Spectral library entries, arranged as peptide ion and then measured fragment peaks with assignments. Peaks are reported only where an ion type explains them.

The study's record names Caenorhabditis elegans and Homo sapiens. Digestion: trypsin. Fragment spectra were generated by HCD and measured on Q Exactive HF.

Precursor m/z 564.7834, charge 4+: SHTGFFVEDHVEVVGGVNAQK
186.09 = 8 internal NA
197.10 = 9 a2
200.10 = 8 internal AQ
214.12 = 11 internal VN
225.10 = 100 b2
257.16 = 14 y2-H2O
258.14 = 33 y2-NH3
275.17 = 18 y2
326.15 = 24 b3
346.21 = 14 y3
443.23 = 13 y4-NH3
460.25 = 44 y4
481.21 = 12 internal VEDH
530.24 = 19 b5
559.32 = 8 y5
570.25 = 18 b10-H2O++
579.26 = 29 b10++
616.34 = 15 y6
619.78 = 8 b11-H2O++
620.28 = 9 b11-H2O++ M+1
628.79 = 15 b11++
673.36 = 88 y7
677.30 = 14 b6
684.30 = 36 b12-H2O++
693.31 = 61 b12++
742.84 = 18 b13++
1020.45 = 15 b9
Confidence: near certain, 99%

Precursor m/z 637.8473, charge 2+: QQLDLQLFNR
101.07 = 37 a1
120.08 = 100 immonium F
175.12 = 55 y1
201.12 = 15 internal LD-CO
229.12 = 17 internal LD
239.11 = 68 b2-H2O
240.10 = 94 b2-NH3
242.15 = 16 internal QL
257.13 = 23 b2
272.14 = 15 y2-NH3
289.16 = 22 y2
352.20 = 13 b3-H2O
353.18 = 23 b3-NH3
357.18 = 12 internal QLD
436.23 = 45 y3
467.22 = 19 b4-H2O
468.21 = 36 b4-NH3
549.32 = 55 y4
628.84 = 67 prec-H2O++
660.35 = 16 y5-NH3
677.37 = 54 y5
790.46 = 63 y6
905.49 = 77 y7
1018.57 = 78 y8
Confidence: near certain, 99%

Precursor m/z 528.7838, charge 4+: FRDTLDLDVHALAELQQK
147.11 = 31 y1
257.16 = 15 y2-H2O
258.14 = 26 y2-NH3
275.17 = 20 y2
287.15 = 13 b2-NH3
344.14 = 22 internal DLD
352.16 = 18 internal DVH
385.22 = 15 y3-H2O
386.20 = 30 y3-NH3
419.20 = 27 b3
423.20 = 14 internal DVHA
492.26 = 38 a4
502.24 = 20 b4-H2O
516.31 = 23 y4
519.29 = 38 y9++
520.25 = 100 b4
606.80 = 28 b10++
627.34 = 11 y5-H2O
633.33 = 26 b5
740.39 = 11 y13++
740.90 = 12 y13++ M+1
748.36 = 50 b6
829.48 = 26 y7
900.51 = 26 y8
976.47 = 11 b8
Confidence: near certain, 99%

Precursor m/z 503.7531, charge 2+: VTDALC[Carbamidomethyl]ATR
72.08 = 68 immonium V
74.06 = 9 immonium T
86.10 = 100 immonium L/I
88.04 = 8 immonium D
158.09 = 6 y1-NH3
173.13 = 35 a2
175.12 = 24 y1
183.11 = 11 b2-H2O
201.12 = 64 b2
288.12 = 8 internal TDA
298.14 = 8 b3-H2O
507.23 = 18 y4
620.32 = 13 y5
691.36 = 20 y6
806.38 = 37 y7
907.43 = 17 y8
Confidence: near certain, 99%